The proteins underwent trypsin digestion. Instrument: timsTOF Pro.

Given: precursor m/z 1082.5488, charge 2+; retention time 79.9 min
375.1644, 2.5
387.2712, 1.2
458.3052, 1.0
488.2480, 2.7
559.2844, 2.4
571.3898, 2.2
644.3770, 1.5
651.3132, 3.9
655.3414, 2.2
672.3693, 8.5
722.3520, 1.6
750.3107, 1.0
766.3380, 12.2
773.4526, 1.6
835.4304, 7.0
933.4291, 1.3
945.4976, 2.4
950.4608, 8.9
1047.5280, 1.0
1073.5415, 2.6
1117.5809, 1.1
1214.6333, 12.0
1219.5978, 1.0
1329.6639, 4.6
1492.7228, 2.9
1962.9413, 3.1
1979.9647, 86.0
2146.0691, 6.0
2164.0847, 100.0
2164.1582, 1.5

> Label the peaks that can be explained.
375.1644 int. PYN
387.2712 y3
458.3052 y4
488.2480 int. IPYN
559.2844 b5
571.3898 y5
644.3770 a6
651.3132 int. PYNLY
655.3414 b6-NH3
672.3693 b6
766.3380 int. PYNLYD
773.4526 y7
835.4304 b7
933.4291 b8-NH3
945.4976 y9
950.4608 b8
1073.5415 precursor-H2O^2
1117.5809 y11
1214.6333 y12
1219.5978 b11
1329.6639 y13
1492.7228 y14
1962.9413 y18-NH3
1979.9647 y18
2164.0847 precursor

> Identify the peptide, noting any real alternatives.
AIPYNLYDPATGDSDIALVR [secure]

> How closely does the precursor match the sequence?
Compared with the calculated m/z (1082.5497), the error amounts to -0.8 ppm.

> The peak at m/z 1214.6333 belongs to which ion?
It is y12 at m/z 1214.6333: the last 12 residues (PATGDSDIALVR), charge 1+.

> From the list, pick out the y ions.
y3, y4, y5, y7, y9, y11, y12, y13, y14 and y18.

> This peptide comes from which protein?
Coagulation factor VIIi (f7i, A0ABM3D8P3, Salmo salar), residues 262 to 281 (shared; other genes: 1).